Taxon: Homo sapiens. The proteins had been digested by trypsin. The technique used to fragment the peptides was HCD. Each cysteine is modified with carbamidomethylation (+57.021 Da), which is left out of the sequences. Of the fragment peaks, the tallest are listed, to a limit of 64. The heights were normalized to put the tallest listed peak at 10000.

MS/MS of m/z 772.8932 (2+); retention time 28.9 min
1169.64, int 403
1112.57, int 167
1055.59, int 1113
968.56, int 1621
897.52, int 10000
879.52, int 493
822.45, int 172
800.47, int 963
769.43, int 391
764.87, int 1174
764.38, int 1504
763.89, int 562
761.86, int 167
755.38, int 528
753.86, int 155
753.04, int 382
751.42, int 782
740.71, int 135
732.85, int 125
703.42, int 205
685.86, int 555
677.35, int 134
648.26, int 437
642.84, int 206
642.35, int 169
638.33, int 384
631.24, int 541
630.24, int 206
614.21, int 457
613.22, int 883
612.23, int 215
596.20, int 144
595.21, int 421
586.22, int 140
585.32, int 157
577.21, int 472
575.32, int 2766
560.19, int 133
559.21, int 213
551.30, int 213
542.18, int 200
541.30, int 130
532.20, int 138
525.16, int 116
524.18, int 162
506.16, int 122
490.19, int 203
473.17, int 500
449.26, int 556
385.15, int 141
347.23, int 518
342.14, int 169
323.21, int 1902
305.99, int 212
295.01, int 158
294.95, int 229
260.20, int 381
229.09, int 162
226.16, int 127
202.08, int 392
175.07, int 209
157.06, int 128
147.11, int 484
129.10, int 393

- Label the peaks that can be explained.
  - y1, 147.11
- y2, 260.20
- y3, 347.23
- y5, 575.32
- y6, 703.42
- y7, 800.47
- y8, 897.52
- y8^2, 449.26
- y9, 968.56
- y10, 1055.59
- y11, 1169.64
- y11^2, 585.32
- y12^2, 642.35
- y13^2, 685.86
- b2, 175.07
- b5, 490.19
- b6, 577.21
- b7, 648.26
- y1-18, 129.10
- y8-18, 879.52
- y13-17^2, 677.35
- b2-18, 157.06
- b5-17, 473.17
- b6-18, 559.21
- b6-17, 560.19
- b7-18, 630.24
- b7-17, 631.24
- p-18^2, 763.89
- p-17^2, 764.38
- int SN, 202.08
- int PK, 226.16
- int NN, 229.09
- int PPK, 323.21
- int PPKPM, 551.30
- int PPKPMS, 638.33

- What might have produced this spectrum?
  SSSNNSAPPKPMSLK, probability 99%

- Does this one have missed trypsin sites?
  No missed cleavages.

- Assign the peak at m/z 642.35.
  The m/z 642.35 peak is y12^2, meaning the last 12 residues (NNSAPPKPMSLK), charge 2+.

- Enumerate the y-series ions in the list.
  y1, y2, y3, y5, y6, y7, y8, y9, y10, y11, y12 and y13.